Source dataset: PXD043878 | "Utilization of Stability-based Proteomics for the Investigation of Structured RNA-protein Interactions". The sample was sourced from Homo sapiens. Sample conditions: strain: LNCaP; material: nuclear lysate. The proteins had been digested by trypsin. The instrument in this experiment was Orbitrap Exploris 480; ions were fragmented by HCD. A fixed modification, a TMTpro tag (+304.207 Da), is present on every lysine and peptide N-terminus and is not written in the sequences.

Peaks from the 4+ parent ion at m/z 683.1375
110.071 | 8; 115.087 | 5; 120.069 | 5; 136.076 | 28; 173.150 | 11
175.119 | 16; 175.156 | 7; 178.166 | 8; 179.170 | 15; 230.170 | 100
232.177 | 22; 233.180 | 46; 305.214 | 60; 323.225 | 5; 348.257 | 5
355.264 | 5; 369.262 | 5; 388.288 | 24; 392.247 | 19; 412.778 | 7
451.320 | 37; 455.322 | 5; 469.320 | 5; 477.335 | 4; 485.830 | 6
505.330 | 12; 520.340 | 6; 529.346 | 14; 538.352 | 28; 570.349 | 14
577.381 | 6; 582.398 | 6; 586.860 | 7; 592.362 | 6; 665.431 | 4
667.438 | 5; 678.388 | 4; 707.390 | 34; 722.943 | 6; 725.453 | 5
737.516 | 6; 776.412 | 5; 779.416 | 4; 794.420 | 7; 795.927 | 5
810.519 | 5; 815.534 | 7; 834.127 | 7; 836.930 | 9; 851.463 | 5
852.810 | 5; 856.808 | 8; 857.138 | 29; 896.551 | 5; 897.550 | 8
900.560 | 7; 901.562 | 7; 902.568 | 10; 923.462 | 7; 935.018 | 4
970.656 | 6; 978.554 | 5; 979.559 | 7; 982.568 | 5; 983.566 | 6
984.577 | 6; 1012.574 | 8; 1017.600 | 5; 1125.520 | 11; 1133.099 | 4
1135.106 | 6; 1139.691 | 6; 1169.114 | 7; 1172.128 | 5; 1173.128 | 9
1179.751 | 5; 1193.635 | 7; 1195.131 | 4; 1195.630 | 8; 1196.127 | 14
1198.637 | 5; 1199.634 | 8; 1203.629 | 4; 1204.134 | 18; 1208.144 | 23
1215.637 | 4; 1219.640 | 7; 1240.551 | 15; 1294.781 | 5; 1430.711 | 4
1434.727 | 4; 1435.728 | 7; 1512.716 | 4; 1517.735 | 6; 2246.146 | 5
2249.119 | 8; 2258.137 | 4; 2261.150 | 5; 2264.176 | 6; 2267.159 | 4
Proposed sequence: KSLSDSESDDSKSK (prob. 0.99)
Modifications: only the fixed ones | Error: -1.0 ppm | Share of listed intensity explained: 22% | Backbone bonds with an ion: 10 of 13 | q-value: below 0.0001 | Source protein: Chromobox protein homolog 3 (CBX3, Q13185) | Protein positions: 92-105
Peak identities: y1 (451.32); y2 (538.35); y3 (970.66); y3 2+ (485.83); y4 2+ (529.35); y5 2+ (586.86); y9 2+ (795.93); b1 (737.52); b1 2+ (369.26); b2 2+ (412.78); b3 2+ (469.32); b5 (1139.69); b5 2+ (570.35); b7 2+ (678.39); b9 2+ (779.42); b10 2+ (836.93); y2-H2O (520.34); cleaved tag (305.21)